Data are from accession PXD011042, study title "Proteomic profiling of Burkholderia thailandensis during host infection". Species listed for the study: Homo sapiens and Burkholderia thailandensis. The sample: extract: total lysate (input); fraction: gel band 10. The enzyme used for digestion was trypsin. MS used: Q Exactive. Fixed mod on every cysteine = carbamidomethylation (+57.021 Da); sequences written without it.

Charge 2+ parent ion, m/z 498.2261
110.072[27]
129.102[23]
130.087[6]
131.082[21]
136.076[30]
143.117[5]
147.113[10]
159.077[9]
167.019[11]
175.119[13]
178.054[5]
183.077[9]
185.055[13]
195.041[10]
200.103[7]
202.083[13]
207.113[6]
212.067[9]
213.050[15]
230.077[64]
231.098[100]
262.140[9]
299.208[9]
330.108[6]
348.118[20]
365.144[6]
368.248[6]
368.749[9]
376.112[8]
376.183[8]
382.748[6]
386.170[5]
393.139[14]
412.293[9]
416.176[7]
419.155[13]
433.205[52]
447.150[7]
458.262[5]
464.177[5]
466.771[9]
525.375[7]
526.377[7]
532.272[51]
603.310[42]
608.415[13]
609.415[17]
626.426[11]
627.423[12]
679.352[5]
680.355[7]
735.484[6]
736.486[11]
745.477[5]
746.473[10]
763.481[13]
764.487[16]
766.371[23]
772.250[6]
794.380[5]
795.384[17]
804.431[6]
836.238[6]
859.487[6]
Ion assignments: 129.102 y1-18, 130.087 y1-17, 136.076 Imm-Y, 147.113 y1, 202.083 a2, 212.067 b2-18, 213.050 b2-17, 230.077 b2, 262.140 y2, 365.144 a3, 376.112 b3-17, 376.183 y3, 386.170 int(VGND), 393.139 b3, 416.176 y4-17, 433.205 y4, 447.150 b4-17, 464.177 b4, 532.272 y5, 603.310 y6, 766.371 y7
Candidate: DNYAVGNDK
Probability: 99%
Modified residues: none
Mass error: +2.1 ppm
Backbone bonds with an ion: 7 of 8
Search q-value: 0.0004
Observed mass: 994.438 Da